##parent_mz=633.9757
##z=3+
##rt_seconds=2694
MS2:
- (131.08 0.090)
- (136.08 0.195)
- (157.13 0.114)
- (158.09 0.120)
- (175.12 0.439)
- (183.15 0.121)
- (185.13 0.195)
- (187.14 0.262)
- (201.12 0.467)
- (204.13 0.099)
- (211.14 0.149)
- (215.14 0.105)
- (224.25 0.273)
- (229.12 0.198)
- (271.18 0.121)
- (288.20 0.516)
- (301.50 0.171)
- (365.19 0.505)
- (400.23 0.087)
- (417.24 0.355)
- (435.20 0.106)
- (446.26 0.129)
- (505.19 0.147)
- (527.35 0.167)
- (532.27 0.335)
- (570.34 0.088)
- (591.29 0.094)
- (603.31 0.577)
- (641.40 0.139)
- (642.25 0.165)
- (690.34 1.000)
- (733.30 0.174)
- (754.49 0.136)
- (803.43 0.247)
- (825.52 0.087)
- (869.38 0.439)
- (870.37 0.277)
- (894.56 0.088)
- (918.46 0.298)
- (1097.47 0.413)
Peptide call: VQHPEYDIDLSADELR
Probability correct: 99%
Not ruled out: -
PTMs: none; Elemental formula: C82H126N22O30; Theoretical neutral mass: 1898.9010 Da; Bond coverage: 11 of 15; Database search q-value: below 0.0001; Neutral mass: 1898.905 Da
Peak identities:
136.08,Y immonium
158.09,y(1)-NH3
175.12,y(1)
201.12,int(LS)
229.12,int(DI)
271.18,y(2)-NH3
288.20,y(2)
365.19,b(3)
417.24,y(3)
435.20,b(7)(2+)
505.19,int(PEYD)
532.27,y(4)
591.29,b(5)
603.31,y(5)
690.34,y(6)
733.30,int(PEYDID)
803.43,y(7)
869.38,b(7)
918.46,y(8)

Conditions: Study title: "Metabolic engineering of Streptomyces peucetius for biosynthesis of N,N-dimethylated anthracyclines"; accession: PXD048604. Organism: Streptomyces peucetius subsp. caesius. Digestion protease: trypsin. Instrument and fragmentation method: Q Exactive HF, HCD.